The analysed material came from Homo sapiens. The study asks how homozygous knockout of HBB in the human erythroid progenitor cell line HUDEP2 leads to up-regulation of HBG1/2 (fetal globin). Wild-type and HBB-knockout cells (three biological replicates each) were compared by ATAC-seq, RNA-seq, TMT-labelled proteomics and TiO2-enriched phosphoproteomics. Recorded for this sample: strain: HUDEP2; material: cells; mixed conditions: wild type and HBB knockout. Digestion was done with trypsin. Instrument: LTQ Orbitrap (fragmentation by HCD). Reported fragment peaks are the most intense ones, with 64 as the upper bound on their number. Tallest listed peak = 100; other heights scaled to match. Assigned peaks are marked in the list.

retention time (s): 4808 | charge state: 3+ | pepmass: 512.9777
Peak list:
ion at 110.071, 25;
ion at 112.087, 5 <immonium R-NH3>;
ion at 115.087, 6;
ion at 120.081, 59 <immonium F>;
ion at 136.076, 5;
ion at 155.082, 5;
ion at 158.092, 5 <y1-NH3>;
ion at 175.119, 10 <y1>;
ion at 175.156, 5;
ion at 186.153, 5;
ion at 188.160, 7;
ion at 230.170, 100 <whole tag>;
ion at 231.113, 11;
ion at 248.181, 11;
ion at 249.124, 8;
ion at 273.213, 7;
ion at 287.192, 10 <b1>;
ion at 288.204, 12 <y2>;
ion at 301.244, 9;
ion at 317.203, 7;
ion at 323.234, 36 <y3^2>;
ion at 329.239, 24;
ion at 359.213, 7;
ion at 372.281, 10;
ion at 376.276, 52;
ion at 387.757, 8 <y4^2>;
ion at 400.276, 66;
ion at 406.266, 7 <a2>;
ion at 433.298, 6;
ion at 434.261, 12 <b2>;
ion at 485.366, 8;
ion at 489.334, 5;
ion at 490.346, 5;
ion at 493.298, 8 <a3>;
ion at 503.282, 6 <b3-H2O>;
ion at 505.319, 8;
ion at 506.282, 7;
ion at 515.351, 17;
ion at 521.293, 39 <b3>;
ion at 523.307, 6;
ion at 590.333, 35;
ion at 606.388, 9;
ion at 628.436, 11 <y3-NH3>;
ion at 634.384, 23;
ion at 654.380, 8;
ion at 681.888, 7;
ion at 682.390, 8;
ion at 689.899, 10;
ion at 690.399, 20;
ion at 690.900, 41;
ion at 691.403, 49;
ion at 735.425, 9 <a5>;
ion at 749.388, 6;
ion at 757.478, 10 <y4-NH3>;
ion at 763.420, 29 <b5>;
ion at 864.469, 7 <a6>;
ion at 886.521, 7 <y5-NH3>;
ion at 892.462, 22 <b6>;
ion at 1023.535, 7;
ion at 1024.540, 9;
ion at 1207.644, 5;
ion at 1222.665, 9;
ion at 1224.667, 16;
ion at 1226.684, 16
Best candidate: [TMT6plex]-GFSLEEK[TMT6plex]LR, probability 99%
Mods: a TMT 6/10/11-plex tag on the N-terminus and a TMT 6/10/11-plex tag on K7 | Molecular formula: C64[13C]8H119N15[15N]2O19 | Share of listed intensity explained: 41% | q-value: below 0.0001 | Source protein: Lysine-specific demethylase 2B (KDM2B, Q8NHM5) | Protein positions: 67-75 | Taxon: Homo sapiens | Observed mass: 1535.911 Da